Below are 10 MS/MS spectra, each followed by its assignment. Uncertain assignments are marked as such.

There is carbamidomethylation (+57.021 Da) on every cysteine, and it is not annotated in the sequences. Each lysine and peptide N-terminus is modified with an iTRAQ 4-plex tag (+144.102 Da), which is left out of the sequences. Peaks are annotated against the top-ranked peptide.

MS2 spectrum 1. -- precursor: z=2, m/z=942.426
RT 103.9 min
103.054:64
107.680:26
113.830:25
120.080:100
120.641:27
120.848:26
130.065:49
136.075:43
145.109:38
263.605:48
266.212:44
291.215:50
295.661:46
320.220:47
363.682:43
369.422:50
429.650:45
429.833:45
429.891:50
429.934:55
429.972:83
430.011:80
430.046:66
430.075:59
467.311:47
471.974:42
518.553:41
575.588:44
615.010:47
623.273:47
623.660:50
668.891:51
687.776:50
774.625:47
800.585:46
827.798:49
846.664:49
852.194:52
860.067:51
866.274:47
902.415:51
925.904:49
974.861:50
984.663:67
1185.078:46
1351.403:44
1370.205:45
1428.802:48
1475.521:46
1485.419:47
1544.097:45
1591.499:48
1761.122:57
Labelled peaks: nothing assigned
Top hit: no confident match

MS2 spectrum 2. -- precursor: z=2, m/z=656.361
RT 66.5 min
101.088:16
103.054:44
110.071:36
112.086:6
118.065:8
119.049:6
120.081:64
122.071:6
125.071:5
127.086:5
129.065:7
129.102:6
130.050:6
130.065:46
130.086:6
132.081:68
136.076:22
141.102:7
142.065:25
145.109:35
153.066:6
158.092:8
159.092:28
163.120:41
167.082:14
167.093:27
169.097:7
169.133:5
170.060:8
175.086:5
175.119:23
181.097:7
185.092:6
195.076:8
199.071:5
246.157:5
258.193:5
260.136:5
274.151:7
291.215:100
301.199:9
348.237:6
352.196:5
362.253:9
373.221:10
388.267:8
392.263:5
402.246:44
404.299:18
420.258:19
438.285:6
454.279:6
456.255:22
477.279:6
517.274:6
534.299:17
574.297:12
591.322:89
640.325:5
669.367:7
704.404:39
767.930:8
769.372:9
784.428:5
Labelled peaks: nothing assigned
Top hit: unknown

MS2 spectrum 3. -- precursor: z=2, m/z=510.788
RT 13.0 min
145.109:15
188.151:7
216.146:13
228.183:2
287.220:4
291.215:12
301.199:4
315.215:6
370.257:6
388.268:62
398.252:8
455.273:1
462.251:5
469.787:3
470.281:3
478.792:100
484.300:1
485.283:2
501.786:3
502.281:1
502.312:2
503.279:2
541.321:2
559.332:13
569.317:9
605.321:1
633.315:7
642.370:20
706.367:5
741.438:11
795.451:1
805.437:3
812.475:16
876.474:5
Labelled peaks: 291.215 (y1 +K); 388.268 (y2 +P); 502.312 (y3 +N); 559.332 (y4 +G); 462.251 (b3 +YGP); 633.315 (b5 +GN); 370.257 (y2-H2O); 484.300 (y3-H2O); 485.283 (y3-NH3); 541.321 (y4-H2O); 605.321 (a5); 501.786 (prec-H2O++); 502.281 (prec-NH3++); 145.109 (intact tag)
Top hit: YGPGNPK
Confidence: 70%

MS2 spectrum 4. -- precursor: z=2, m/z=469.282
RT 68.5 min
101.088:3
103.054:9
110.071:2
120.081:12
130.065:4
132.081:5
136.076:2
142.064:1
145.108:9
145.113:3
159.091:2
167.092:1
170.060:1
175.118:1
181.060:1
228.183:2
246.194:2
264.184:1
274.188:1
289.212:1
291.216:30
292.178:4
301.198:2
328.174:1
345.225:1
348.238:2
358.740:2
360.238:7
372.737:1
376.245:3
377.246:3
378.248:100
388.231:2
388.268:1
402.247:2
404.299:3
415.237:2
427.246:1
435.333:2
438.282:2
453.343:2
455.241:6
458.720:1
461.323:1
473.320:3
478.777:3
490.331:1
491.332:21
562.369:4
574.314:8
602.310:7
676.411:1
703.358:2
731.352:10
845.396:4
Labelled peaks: nothing assigned
Top hit: no reliable match

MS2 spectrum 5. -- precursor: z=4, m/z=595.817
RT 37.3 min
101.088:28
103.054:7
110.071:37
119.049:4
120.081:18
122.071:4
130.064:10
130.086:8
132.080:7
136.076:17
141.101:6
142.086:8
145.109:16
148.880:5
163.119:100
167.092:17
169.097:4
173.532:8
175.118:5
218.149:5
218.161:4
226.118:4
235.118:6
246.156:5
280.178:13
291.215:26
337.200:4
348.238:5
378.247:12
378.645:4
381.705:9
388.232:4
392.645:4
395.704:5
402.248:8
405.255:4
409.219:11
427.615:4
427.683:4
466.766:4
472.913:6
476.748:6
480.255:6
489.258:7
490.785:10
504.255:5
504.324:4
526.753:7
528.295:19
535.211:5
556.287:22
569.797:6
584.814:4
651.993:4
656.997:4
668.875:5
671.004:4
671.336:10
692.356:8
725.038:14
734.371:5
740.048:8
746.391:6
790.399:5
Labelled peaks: nothing assigned
Top hit: no confident match

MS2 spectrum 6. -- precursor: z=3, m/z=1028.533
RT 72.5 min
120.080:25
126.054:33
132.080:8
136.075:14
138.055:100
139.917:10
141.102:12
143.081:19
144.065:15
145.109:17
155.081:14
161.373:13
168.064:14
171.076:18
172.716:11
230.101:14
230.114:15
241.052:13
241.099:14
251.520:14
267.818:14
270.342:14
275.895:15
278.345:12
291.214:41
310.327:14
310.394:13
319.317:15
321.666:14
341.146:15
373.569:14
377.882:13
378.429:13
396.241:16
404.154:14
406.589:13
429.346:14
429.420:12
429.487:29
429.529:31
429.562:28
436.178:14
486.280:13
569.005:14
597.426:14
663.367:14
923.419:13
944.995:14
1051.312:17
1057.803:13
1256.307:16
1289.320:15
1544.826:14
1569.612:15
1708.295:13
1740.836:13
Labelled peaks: nothing assigned
Top hit: unassigned

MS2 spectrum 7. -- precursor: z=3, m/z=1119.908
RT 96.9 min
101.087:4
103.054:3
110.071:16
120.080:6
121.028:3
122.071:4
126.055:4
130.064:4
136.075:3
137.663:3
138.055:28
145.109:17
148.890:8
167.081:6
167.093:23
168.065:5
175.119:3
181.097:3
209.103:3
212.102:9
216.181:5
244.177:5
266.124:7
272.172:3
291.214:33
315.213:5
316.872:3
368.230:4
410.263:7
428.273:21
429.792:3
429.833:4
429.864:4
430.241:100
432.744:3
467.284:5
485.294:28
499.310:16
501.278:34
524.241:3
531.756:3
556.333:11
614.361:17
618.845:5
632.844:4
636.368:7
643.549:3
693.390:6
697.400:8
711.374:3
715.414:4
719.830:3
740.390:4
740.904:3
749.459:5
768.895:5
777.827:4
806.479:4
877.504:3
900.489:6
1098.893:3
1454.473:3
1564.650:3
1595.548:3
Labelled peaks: nothing assigned
Top hit: no confident match

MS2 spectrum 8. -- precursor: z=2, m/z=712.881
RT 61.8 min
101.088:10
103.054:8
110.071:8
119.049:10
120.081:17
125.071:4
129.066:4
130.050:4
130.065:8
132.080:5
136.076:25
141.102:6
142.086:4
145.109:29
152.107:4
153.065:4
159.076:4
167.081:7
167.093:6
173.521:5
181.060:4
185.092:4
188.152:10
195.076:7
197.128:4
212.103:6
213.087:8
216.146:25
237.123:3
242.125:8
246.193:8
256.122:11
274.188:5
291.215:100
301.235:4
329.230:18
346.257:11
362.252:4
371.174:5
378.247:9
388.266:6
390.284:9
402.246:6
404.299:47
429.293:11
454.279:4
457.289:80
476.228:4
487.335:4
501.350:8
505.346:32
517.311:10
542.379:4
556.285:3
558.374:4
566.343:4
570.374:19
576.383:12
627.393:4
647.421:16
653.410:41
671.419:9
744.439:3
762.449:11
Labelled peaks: nothing assigned
Top hit: no confident match

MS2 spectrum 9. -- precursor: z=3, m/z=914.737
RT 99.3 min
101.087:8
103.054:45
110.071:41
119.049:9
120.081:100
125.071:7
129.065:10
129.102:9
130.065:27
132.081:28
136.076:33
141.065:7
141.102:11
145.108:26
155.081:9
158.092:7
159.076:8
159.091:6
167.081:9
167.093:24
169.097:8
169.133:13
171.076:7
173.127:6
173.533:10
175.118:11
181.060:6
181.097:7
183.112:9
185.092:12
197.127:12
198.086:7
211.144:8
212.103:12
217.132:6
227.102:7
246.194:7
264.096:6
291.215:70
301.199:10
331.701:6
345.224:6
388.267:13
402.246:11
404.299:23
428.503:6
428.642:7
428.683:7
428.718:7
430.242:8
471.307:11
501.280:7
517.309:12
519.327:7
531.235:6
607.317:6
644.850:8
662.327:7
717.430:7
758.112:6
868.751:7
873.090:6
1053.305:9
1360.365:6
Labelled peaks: nothing assigned
Top hit: unknown

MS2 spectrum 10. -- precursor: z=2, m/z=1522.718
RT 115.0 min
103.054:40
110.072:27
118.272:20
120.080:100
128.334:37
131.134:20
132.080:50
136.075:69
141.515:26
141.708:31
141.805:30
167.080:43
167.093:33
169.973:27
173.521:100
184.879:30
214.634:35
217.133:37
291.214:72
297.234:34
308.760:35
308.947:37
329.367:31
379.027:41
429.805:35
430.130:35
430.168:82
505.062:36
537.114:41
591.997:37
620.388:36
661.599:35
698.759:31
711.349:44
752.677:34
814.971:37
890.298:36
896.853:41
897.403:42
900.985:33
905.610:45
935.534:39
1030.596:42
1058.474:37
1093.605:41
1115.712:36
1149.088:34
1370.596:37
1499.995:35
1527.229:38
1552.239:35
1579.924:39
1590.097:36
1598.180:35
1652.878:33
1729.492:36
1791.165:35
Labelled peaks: nothing assigned
Top hit: no reliable match

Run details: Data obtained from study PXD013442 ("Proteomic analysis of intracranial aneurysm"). Biological source: Homo sapiens. Experimental condition: material: brain vessel tissue; groups in itraq mix: control and three intracranial aneurysm subgroups (pooled). Digested with trypsin. Fragmentation: HCD; instrument: LTQ Orbitrap.